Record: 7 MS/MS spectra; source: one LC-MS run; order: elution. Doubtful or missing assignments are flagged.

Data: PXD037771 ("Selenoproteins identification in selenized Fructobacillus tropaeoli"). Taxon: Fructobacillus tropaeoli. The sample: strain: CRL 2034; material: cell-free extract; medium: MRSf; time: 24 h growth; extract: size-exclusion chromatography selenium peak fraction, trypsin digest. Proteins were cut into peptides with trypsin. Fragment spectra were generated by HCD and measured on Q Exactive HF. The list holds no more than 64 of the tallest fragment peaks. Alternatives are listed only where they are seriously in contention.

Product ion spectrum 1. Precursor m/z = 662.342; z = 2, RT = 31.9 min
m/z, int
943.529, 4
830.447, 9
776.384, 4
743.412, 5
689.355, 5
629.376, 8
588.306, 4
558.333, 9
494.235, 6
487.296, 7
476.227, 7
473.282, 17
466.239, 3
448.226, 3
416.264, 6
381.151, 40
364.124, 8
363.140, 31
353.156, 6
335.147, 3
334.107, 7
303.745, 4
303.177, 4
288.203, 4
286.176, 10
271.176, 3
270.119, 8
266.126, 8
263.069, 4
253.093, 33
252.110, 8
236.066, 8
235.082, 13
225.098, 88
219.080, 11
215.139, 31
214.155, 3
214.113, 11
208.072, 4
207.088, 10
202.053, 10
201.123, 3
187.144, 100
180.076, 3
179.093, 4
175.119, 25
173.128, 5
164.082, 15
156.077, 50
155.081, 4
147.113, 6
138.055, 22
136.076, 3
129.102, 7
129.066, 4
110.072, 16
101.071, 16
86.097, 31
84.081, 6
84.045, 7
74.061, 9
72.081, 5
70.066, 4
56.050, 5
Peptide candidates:
1. N(deam)HQLSNAAAQIR (99%)
PTMs: deamidation on N1
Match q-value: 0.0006
Observed mass: 1322.669 Da
Fragment assignments: 84.045: immonium Q-NH3 | 86.097: immonium L/I | 101.071: immonium Q | 110.072: immonium H | 173.128: LS-CO internal | 175.119: y1 | 201.123: LS internal | 225.098: a2 | 235.082: b2-H2O | 236.066: b2-NH3 | 253.093: b2 | 266.126: HQ internal | 271.176: y2-NH3 | 288.203: y2 | 353.156: a3 | 363.140: b3-H2O | 364.124: b3-NH3 | 381.151: b3 | 416.264: y3 | 466.239: a4 | 476.227: b4-H2O | 487.296: y4 | 494.235: b4 | 558.333: y5 | 629.376: y6 | 743.412: y7 | 830.447: y8 | 943.529: y9

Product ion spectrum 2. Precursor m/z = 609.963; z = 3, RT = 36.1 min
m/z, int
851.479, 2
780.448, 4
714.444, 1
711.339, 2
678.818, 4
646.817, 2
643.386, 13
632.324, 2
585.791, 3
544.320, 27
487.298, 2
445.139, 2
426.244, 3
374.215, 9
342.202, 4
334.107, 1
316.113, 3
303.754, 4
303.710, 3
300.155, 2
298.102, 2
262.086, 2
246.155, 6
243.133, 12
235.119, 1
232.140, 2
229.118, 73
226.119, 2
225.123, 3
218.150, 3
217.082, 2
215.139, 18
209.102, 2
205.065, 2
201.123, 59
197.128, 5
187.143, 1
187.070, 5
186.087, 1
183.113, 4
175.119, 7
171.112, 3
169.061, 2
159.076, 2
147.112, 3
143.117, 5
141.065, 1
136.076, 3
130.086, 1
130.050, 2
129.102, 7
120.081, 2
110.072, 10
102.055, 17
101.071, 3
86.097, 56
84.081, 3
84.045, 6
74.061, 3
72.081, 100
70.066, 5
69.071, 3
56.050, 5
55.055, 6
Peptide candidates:
1. VEIEGEM(ox)GDAHVGLQAR selected as M+1 (99%)
PTMs: oxidation on M7
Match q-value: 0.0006
Observed mass: 1826.867 Da (M+1 peak)
Fragment assignments: 72.081: immonium V | 84.045: immonium E-H2O | 86.097: immonium L/I | 101.071: immonium Q | 102.055: immonium E | 110.072: immonium H | 143.117: GL-CO internal | 159.076: EG-CO internal | 169.061: EG-H2O internal | 171.112: GL internal | 175.119: y1 | 187.070: EG internal | 201.123: a2 | 205.065: M(ox)G internal | 209.102: AH internal | 215.139: EI-CO internal | 225.123: EI-H2O internal | 229.118: b2 | 243.133: EI internal | 246.155: y2 | 298.102: EGE-H2O internal | 300.155: IEG internal | 316.113: EGE internal | 334.107: GEM(ox) internal | 342.202: b3 | 374.215: y3 | 426.244: y8²⁺ | 487.298: y4 | 544.320: y5 | 585.791: y11²⁺ | 643.386: y6 | 646.817: y13-CH4SO²⁺ | 678.818: y13²⁺ | 780.448: y7 | 851.479: y8

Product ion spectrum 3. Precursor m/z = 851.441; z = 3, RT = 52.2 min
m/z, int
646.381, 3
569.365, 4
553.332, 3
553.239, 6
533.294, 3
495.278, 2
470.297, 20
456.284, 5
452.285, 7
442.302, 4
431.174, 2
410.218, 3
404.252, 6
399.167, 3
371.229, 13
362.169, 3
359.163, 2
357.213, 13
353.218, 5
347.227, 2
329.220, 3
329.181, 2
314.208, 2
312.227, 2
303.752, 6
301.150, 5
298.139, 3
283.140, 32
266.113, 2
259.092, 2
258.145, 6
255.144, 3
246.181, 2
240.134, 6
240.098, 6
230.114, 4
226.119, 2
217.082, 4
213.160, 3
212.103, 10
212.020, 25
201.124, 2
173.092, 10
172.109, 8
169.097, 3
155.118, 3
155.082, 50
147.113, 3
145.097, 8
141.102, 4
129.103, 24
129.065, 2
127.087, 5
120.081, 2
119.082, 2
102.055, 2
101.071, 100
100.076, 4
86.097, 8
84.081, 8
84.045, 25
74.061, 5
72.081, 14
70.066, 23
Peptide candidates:
1. ATQPGPWDEVAEKAPAGTVLEGTVK selected as M+1 (90%)
PTMs: none
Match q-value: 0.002
Observed mass: 2551.301 Da (M+1 peak)
Fragment assignments: 70.066: immonium P | 72.081: immonium V | 74.061: y1²⁺ | 84.045: immonium E-H2O | 84.081: immonium K-NH3 | 86.097: immonium L/I | 101.071: immonium Q | 102.055: immonium E | 129.103: y1-H2O | 145.097: a2 | 147.113: y1 | 155.082: b2-H2O | 173.092: b2 | 212.103: AGT-H2O internal | 226.119: PAG internal | 230.114: AGT internal | 240.134: APA internal | 246.181: y2 | 258.145: y5-H2O²⁺ | 283.140: b3-H2O | 301.150: b3 | 314.208: TVL internal | 329.181: AEK internal | 329.220: y3-H2O | 347.227: y3 | 371.229: GTVL internal | 399.167: PWD internal | 404.252: y4 | 533.294: y5 | 553.239: PGPWD internal | 646.381: y6

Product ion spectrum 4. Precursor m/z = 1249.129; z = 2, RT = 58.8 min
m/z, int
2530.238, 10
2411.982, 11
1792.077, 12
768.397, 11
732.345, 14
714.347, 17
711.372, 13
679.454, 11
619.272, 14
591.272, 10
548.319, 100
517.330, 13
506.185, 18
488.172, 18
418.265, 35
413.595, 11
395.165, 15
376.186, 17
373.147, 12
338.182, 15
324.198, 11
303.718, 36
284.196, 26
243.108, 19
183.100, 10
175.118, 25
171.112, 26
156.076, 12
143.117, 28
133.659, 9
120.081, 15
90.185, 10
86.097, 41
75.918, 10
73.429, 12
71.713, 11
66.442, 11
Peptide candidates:
1. AVLFDDQNQVVAQSNVGYPLYR selected as M+1 (80%)
Observed mass: 2496.243 Da (M+1 peak)
Fragment assignments: 86.097: immonium L/I | 120.081: immonium F | 143.117: a2 | 171.112: b2 | 175.118: y1 | 243.108: QN internal | 284.196: b3 | 338.182: y2 | 376.186: LFD internal | 506.185: FDDQ internal | 548.319: y4 | 711.372: y5 | 768.397: y6

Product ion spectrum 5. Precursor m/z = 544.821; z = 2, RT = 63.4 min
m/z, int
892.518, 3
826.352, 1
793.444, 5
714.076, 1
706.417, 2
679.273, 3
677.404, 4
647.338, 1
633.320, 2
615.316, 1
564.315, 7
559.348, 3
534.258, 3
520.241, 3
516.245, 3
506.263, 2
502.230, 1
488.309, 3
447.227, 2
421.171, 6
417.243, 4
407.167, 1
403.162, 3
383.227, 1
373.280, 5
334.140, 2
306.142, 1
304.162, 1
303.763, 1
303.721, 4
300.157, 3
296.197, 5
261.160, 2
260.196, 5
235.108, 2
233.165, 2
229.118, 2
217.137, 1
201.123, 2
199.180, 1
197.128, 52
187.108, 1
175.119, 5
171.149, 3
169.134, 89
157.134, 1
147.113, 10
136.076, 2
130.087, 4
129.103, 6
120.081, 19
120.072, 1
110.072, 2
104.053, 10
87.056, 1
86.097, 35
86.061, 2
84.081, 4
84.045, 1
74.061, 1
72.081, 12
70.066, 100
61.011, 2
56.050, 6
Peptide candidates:
1. PVVSFADLLK (99%)
PTMs: none
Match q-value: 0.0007
Observed mass: 1087.627 Da
Fragment assignments: 70.066: immonium P | 72.081: immonium V | 84.081: immonium K-NH3 | 86.097: immonium L/I | 120.081: immonium F | 129.103: y1-H2O | 130.087: y1-NH3 | 147.113: y1 | 169.134: a2 | 187.108: VS internal | 197.128: b2 | 201.123: DL-CO internal | 229.118: DL internal | 235.108: SF internal | 260.196: y2 | 296.197: b3 | 300.157: ADL internal | 306.142: SFA internal | 334.140: FAD internal | 373.280: y3 | 383.227: b4 | 421.171: SFAD internal | 447.227: FADL internal | 488.309: y4 | 559.348: y5 | 706.417: y6 | 793.444: y7 | 892.518: y8

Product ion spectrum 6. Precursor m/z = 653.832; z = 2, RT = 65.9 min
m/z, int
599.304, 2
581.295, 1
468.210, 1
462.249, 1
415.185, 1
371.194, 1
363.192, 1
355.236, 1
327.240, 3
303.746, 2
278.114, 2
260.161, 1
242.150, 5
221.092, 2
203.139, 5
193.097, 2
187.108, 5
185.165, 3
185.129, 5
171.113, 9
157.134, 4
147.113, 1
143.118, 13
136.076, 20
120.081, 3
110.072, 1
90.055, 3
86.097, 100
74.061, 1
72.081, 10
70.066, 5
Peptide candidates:
1. IAGIEDLDGYGLA (85%)
PTMs: none
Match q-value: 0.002
Observed mass: 1305.649 Da
Fragment assignments: 86.097: immonium L/I | 90.055: y1 | 136.076: immonium Y | 143.118: GI-CO internal | 157.134: a2 | 171.113: GI internal | 185.129: b2 | 193.097: GY-CO internal | 203.139: y2 | 221.092: GY internal | 242.150: b3 | 260.161: y3 | 278.114: GYG internal | 327.240: a4 | 355.236: b4 | 371.194: AGIE internal | 415.185: GIED internal | 581.295: b6-H2O | 599.304: b6

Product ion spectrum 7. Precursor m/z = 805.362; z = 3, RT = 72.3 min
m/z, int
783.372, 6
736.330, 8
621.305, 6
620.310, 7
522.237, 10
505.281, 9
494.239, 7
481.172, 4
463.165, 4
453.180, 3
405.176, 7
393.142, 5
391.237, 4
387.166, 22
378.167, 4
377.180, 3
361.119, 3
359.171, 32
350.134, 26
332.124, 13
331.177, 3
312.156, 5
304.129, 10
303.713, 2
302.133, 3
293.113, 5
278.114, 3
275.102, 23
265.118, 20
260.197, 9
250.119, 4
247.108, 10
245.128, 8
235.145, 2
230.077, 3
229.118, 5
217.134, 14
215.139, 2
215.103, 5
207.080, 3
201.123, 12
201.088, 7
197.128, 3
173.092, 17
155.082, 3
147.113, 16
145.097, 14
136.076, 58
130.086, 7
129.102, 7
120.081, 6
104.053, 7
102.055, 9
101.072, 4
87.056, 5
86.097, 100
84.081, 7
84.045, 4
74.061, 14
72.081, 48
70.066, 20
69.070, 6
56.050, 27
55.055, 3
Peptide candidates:
1. EYGMPFNYVDITAEYDNMLK selected as M+1 (85%)
PTMs: none
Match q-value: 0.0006
Observed mass: 2413.064 Da (M+1 peak)
Fragment assignments: 70.066: immonium P | 72.081: immonium V | 74.061: y1²⁺ | 84.045: immonium E-H2O | 84.081: immonium K-NH3 | 86.097: immonium L/I | 87.056: immonium N | 102.055: a1 | 104.053: immonium M | 120.081: immonium F | 129.102: y1-H2O | 130.086: y1-NH3 | 136.076: immonium Y | 145.097: TA-CO internal | 147.113: y1 | 155.082: TA-H2O internal | 173.092: TA internal | 197.128: IT-H2O internal | 201.088: AE internal | 201.123: DI-CO internal | 215.103: VD internal | 215.139: IT internal | 217.134: PF-CO internal | 229.118: DI internal | 230.077: DN internal | 245.128: PF internal | 250.119: NY-CO internal | 260.197: y2 | 265.118: a2 | 275.102: b2-H2O | 278.114: NY internal | 293.113: b2 | 302.133: TAE internal | 332.124: b3-H2O | 350.134: b3 | 359.171: PFN internal | 361.119: DNM internal | 377.180: NYV internal | 378.167: YVD internal | 391.237: y3 | 393.142: YDN internal | 453.180: a4 | 463.165: b4-H2O | 481.172: b4 | 505.281: y4 | 522.237: PFNY internal | 620.310: y5 | 621.305: PFNYV internal | 736.330: PFNYVD internal | 783.372: y6